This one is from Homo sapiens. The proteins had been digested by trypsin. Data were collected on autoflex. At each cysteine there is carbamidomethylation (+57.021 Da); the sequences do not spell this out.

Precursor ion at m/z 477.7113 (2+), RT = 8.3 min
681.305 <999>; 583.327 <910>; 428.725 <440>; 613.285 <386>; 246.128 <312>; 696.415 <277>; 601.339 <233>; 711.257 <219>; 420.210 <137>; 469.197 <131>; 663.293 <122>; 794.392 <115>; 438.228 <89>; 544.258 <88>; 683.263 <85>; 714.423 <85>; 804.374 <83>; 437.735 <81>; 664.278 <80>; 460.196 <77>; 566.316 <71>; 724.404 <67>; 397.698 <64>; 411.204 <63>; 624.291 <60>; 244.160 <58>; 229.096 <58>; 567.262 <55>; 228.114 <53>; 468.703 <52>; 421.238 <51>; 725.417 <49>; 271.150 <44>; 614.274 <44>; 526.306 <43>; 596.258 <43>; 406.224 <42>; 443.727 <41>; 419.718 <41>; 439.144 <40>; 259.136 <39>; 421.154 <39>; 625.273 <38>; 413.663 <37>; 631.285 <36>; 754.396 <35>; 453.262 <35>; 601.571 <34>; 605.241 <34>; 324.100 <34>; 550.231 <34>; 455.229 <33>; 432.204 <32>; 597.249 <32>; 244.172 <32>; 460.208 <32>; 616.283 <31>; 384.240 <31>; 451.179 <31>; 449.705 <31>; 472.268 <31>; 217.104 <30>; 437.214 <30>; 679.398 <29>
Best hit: CLGGRS[+79.9663]PK (very strong)
Elemental formula: C35H64N13O14PS; Monoisotopic mass: 953.4154 Da; Precursor error: -7.7 ppm; Backbone bonds with an ion: 6 of 7; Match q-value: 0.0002; Protein's organism: Homo sapiens; Residues the ladder does not order: P7-K8
Peak identities:
246.13	a2
271.15	int GGR
397.70	y7^2
428.73	p-H3PO4^2
468.70	p-H2O^2
469.20	p-NH3^2
526.31	y5-H3PO4
544.26	b5
550.23	y4-NH3
567.26	y4
583.33	y6-H3PO4
613.29	b6-H3PO4
624.29	y5
663.29	y6-H2O
664.28	y6-NH3
681.31	y6
683.26	a6
696.42	y7-H3PO4
711.26	b6
794.39	y7